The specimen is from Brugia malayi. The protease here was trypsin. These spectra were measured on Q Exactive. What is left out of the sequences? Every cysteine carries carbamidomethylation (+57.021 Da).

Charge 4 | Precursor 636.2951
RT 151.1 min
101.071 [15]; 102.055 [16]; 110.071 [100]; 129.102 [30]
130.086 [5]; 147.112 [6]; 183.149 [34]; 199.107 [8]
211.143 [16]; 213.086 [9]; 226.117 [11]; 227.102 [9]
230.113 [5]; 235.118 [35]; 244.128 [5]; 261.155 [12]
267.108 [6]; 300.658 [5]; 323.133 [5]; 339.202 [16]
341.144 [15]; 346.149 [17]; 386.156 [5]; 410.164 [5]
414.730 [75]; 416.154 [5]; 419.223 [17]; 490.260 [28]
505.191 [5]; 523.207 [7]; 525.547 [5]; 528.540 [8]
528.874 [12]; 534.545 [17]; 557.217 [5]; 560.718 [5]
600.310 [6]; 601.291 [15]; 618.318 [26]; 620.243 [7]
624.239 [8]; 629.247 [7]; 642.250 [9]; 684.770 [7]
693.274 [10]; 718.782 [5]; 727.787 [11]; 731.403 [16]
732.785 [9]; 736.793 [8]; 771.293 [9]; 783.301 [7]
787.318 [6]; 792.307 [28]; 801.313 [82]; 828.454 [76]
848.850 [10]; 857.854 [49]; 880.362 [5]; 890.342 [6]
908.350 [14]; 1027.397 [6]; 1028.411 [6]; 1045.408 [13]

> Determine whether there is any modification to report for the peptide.
No modifications to list.

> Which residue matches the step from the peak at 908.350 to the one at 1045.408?
Gap: 137.058 | Match: histidine (H) | Residue mass: 137.059

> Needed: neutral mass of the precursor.
Applying (m/z − 1.00728) × 4 yields 2541.151 Da.

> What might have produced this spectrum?
1) HPEYDHEHPDQSEIPLQAGTNK | very strong

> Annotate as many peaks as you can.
[(147.112, "y1"), (261.155, "y2"), (419.223, "y4"), (490.260, "y5"), (618.318, "y6"), (731.403, "y7"), (828.454, "y8"), (414.730, "y8++"), (235.118, "b2"), (642.250, "b5"), (908.350, "b7"), (1045.408, "b8"), (523.207, "b8++"), (629.247, "b10++"), (693.274, "b11++"), (736.793, "b12++"), (801.313, "b13++"), (534.545, "b13+++"), (857.854, "b14++"), (129.102, "y1-H2O"), (130.086, "y1-NH3"), (244.128, "y2-NH3"), (600.310, "y6-H2O"), (601.291, "y6-NH3"), (300.658, "y6-H2O++"), (346.149, "b3-H2O"), (624.239, "b5-H2O"), (890.342, "b7-H2O"), (1027.397, "b8-H2O"), (620.243, "b10-H2O++"), (727.787, "b12-H2O++"), (792.307, "b13-H2O++"), (848.850, "b14-H2O++"), (183.149, "internal-IP-CO"), (199.107, "internal-PE-CO"), (211.143, "internal-IP"), (213.086, "internal-PD"), (227.102, "internal-PE"), (230.113, "internal-AGT"), (267.108, "internal-HE"), (339.202, "internal-PLQ"), (341.144, "internal-PDQ"), (416.154, "internal-YDH"), (505.191, "internal-PEYD"), (557.217, "internal-PDQSE"), (771.293, "internal-PEYDHE"), (101.071, "immonium Q"), (102.055, "immonium E"), (110.071, "immonium H")]